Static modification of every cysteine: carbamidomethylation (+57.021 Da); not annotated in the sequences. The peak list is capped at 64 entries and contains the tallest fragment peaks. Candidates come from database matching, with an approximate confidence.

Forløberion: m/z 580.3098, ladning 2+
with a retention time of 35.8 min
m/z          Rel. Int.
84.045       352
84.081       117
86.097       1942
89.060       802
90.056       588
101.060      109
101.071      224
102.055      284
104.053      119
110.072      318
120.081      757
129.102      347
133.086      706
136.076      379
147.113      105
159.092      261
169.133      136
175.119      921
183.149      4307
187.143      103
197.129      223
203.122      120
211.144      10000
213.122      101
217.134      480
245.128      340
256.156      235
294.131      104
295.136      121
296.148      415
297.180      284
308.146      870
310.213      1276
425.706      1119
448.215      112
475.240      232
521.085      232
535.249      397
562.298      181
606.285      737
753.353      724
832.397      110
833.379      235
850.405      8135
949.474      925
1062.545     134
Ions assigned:
| m/z | ion |
|---|---|
| 175.119 | y_1 |
| 448.215 | y_4 |
| 535.249 | y_5 |
| 606.285 | y_6 |
| 753.353 | y_7 |
| 850.405 | y_8 |
| 425.706 | y_8(2+) |
| 949.474 | y_9 |
| 475.240 | y_9(2+) |
| 211.144 | b_2 |
| 310.213 | b_3 |
| 295.136 | y_6-NH3(2+) |
| 832.397 | y_8-H2O |
| 833.379 | y_8-NH3 |
| 183.149 | a_2 |
| 169.133 | VP-CO internal |
| 197.129 | VP internal |
| 217.134 | PF-CO internal |
| 245.128 | PF internal |
| 84.045 | E-H2O immonium |
| 86.097 | L/I immonium |
| 102.055 | E immonium |
| 120.081 | F immonium |
Top hit: PLVPFASGSER
Probability: 0.99
Calculated monoisotopic mass: 1158.6033 Da
Precursor error: +1.5 ppm
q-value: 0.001
Protein: Ig-like domain-containing protein (MXAN_4439, Q1D413)
Species: Myxococcus xanthus

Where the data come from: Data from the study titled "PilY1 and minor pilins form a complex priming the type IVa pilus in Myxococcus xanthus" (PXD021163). The sample derives from Myxococcus xanthus DK 1622. Experimental condition: strain: DK1622 derivative. Digestion of the proteins employed trypsin. Measured on Q Exactive.